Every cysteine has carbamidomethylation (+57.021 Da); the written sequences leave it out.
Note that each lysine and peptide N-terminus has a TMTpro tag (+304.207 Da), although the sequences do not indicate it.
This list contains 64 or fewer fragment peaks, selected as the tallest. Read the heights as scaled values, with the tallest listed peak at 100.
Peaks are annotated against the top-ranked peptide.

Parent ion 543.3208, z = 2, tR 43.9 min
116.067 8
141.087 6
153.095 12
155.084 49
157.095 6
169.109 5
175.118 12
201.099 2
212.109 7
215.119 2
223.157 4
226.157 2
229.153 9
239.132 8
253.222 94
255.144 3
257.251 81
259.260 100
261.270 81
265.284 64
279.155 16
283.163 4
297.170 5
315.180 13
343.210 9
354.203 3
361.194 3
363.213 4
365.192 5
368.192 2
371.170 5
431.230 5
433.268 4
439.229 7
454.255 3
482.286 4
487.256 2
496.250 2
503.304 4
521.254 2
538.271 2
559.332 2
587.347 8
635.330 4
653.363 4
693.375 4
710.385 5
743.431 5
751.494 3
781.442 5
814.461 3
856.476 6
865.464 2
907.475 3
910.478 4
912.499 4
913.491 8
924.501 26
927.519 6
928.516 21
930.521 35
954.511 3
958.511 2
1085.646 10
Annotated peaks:
175.118 y1
343.210 y3
587.347 b4
710.385 y8
743.431 b6
433.268 b2
653.363 y7
693.375 y8-NH3
255.144 y2-NH3
814.461 b7
Possible sequences:
  AGPGVGAPR	90%
PTMs: only the fixed ones
Formula: C41[13C]7H81N13[15N]2O13
Error: -4.0 ppm
Share of listed intensity explained: 7%
Protein: Phostensin (Ppp1r18, G3HQQ2)
Location: 455-463

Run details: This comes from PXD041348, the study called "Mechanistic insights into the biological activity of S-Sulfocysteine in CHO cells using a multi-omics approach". Species sampled: Cricetulus griseus. Conditions of this sample: run type: fraction series; strain: CHO-K1 GS; material: cells; extract: tryptic peptides, high pH reversed-phase fraction; fraction: fraction 2. The protein sample was treated with trypsin for digestion. Spectra were acquired on timsTOF Pro.